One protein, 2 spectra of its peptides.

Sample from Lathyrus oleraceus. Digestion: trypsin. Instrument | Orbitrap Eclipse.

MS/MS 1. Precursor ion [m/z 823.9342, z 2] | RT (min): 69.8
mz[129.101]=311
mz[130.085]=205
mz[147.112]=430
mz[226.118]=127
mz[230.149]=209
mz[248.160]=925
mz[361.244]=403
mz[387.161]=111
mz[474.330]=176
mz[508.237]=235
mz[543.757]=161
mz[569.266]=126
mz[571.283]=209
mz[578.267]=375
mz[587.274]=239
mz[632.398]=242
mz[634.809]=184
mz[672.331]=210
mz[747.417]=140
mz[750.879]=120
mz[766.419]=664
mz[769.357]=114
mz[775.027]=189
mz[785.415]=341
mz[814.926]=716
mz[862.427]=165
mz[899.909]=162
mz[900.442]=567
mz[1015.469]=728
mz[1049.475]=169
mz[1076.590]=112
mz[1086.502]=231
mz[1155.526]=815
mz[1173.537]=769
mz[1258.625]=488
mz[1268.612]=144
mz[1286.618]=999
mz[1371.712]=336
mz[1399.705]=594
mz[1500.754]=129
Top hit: DRDLATIDDASLLTK
Reliability: very high
Could also be: none in contention
Interpreted peaks: 129.101 (y1-18), 130.085 (y1-17), 147.112 (y1), 230.149 (y2-18), 248.160 (y2), 361.244 (y3), 387.161 (b3), 474.330 (y4), 508.237 (b9^2+), 543.757 (b10^2+), 571.283 (b5), 578.267 (b11-18^2+), 587.274 (b11^2+), 632.398 (y6), 634.809 (b12-18^2+), 672.331 (b6), 747.417 (y7), 750.879 (b14^2+), 766.419 (y14^2+), 785.415 (b7), 814.926 (prec-18^2+), 900.442 (b8), 1015.469 (b9), 1076.590 (y10), 1086.502 (b10), 1155.526 (b11-18), 1173.537 (b11), 1258.625 (a12), 1268.612 (b12-18), 1286.618 (b12), 1371.712 (a13), 1399.705 (b13), 1500.754 (b14)

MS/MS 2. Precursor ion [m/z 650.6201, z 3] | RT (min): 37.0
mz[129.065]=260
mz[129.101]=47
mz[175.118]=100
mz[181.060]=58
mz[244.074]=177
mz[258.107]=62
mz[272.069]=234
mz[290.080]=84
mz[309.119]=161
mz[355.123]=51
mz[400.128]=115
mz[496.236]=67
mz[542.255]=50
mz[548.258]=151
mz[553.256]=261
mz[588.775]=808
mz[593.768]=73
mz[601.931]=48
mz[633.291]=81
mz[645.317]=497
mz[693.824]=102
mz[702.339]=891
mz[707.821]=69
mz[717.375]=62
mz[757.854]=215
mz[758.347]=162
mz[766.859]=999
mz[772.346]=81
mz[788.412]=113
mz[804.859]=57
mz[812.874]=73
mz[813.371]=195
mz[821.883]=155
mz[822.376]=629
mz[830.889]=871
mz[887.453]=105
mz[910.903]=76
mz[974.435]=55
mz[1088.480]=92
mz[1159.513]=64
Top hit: EC(cam)QENLANC(cam)EEELRR
Reliability: very high
Could also be: none in contention
Interpreted peaks: 175.118 (y1), 258.107 (internal-QE), 272.069 (b2-18), 290.080 (b2), 400.128 (b3-18), 496.236 (y7^2+), 553.256 (y8^2+), 588.775 (y9^2+), 645.317 (y10^2+), 693.824 (y11-17^2+), 702.339 (y11^2+), 757.854 (y12-18^2+), 758.347 (y12-17^2+), 766.859 (y12^2+), 821.883 (y13-18^2+), 822.376 (y13-17^2+), 830.889 (y13^2+), 910.903 (y14^2+), 974.435 (y7-17), 1088.480 (y8-17), 1159.513 (y9-17)

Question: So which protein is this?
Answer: K(+) efflux antiporter 2 (KIW84_033671, A0A9D4XWH9, Pisum sativum).

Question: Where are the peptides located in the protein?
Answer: ECQENLANCEEELRR (289-303), DRDLATIDDASLLTK (409-423).

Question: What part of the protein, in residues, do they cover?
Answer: Sequence coverage: 30/1199 residues, 3%.